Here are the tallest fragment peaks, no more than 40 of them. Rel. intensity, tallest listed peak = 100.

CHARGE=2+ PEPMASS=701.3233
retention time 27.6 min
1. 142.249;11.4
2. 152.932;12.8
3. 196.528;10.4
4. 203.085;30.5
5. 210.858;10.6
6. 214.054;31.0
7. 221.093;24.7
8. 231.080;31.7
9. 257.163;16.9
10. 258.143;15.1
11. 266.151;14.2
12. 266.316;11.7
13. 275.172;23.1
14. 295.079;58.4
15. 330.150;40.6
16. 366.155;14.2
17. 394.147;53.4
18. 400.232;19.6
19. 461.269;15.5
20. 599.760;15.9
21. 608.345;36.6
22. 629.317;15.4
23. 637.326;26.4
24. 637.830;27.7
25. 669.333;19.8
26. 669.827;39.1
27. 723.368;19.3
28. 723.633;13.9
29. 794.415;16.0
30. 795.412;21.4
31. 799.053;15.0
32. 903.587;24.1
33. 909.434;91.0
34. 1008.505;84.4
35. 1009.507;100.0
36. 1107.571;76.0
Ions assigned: y2+ +QK at 275.172, y4+ +SV at 461.269, y5+ +F at 608.345, y6+ +D at 723.368, y8+ +DA at 909.434, y9+ +V at 1008.505, y10+ +V at 1107.571, b2+ +M(ox)M(ox) at 295.079, b3+ +V at 394.147, y2-H2O+ at 257.163, y2-NH3+ at 258.143, b2-CH4SO+ at 231.080, b3-CH4SO+ at 330.150, a3+ at 366.155, y9+ M+1 at 1009.507
Best match: M(ox)M(ox)VVDADFSVQK (confident)
Chemical formula: C59H96N14O21S2 | Precursor mass error: +0.3 ppm | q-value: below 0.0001 | Protein: Periplasmic binding protein domain-containing protein (FEAC_28220, A0A0D8FQN3) | Precursor neutral mass: 1400.632 Da | Order not shown by the fragments: D5-A6, S9-V10, Q11-K12

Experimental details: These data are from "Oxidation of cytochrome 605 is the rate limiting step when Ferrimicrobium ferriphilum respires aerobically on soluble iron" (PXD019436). The sample analysed here came from Ferrimicrobium acidiphilum DSM 19497. Experimental condition: strain: DSM 19497; material: cells. enzyme=trypsin. The instrument in this experiment was Orbitrap Fusion; ions were fragmented by HCD.